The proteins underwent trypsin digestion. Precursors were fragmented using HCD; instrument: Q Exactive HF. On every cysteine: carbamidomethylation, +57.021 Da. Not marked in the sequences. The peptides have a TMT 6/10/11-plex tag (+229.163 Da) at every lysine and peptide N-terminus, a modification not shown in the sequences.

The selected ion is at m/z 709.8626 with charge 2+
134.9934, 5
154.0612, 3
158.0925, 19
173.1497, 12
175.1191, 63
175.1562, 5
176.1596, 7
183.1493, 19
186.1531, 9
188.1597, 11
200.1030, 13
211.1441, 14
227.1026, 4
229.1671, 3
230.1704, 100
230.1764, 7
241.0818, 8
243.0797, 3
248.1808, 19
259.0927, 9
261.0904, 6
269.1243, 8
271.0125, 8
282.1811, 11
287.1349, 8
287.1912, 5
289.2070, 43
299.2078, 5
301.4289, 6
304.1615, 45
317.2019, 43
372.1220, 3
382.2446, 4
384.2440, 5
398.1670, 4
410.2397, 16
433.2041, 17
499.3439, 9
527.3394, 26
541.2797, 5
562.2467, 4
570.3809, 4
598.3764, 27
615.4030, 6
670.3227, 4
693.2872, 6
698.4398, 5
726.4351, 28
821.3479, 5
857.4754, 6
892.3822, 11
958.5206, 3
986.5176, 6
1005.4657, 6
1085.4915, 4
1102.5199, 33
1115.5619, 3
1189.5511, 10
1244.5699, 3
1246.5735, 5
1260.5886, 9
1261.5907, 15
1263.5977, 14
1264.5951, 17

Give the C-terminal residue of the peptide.
Residue: arginine (R).

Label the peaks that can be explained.
230.1704 (whole tag); 175.1191 (y1); 304.1615 (y2); 317.2019 (b1); 289.2070 (a1); 1102.5199 (y9); 726.4351 (b5); 598.3764 (b4); 527.3394 (b3); 183.1493 (internal PL-CO); 158.0925 (y1-NH3); 433.2041 (y3); 410.2397 (internal PLAQ); 211.1441 (internal PL); 200.1030 (internal AQ); 892.3822 (y7); 282.1811 (internal PLA); 499.3439 (a3); 259.0927 (internal EE); 287.1349 (y2-NH3); 241.0818 (internal EE-H2O); 1005.4657 (y8); 693.2872 (y5); 261.0904 (internal ME); 857.4754 (b6); 986.5176 (b7); 541.2797 (internal PLAQM); 698.4398 (a5); 821.3479 (y6); 670.3227 (internal PLAQME); 562.2467 (y4); 570.3809 (a4); 1085.4915 (y9-NH3); 958.5206 (a7); 1115.5619 (b8); 243.0797 (internal ME-H2O)

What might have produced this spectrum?
SPLAQMEEER [very high, 99%]

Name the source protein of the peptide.
Septin-7 (Septin7, O55131), residues 333 to 342.

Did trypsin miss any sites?
Count: 0.

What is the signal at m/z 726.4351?
Assignment for m/z 726.4351: b5, i.e. the first 5 residues (SPLAQ), charge 1+.